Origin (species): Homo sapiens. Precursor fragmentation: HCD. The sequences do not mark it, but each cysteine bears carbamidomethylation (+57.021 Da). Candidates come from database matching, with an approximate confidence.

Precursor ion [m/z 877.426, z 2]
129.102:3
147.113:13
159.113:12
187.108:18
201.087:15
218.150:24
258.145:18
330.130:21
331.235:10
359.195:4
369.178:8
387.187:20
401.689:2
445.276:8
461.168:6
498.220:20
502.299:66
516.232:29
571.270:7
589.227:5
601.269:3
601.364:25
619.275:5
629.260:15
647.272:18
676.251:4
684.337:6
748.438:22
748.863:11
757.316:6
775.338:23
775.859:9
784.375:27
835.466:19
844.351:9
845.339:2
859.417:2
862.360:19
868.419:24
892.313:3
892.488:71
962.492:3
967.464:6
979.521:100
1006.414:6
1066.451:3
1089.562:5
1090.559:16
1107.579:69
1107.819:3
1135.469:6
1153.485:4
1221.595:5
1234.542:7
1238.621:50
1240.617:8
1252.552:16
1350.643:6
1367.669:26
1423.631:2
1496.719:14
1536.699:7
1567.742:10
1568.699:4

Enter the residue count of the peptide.
Number of residues: 17.

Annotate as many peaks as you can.
129.102	y1-H2O
147.113	y1
159.113	a2
187.108	b2
201.087	int. AE
218.150	y2
258.145	b3
330.130	int. AEE
331.235	y3
359.195	a4
369.178	b4-H2O
387.187	b4
445.276	y4
461.168	int. AEEM
498.220	b5-H2O
502.299	y5
516.232	b5
601.364	y6
619.275	a6
629.260	b6-H2O
647.272	b6
684.337	y13++
748.438	y7
748.863	y14++
757.316	b7-H2O
775.859	y15-NH3++
784.375	y15++
835.466	y8
844.351	b8-H2O
845.339	b8-NH3
862.360	b8
868.419	precursor-H2O++
892.488	y9
962.492	y10-NH3
979.521	y10
1006.414	b10
1089.562	y11-H2O
1090.559	y11-NH3
1107.579	y11
1135.469	b11-H2O
1153.485	b11
1221.595	y12-NH3
1234.542	b12-H2O
1238.621	y12
1252.552	b12
1350.643	y13-NH3
1367.669	y13
1536.699	b15
1567.742	y15

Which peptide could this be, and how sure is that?
SVAEEMQSGSFVGNLAK
Confidence: 0.99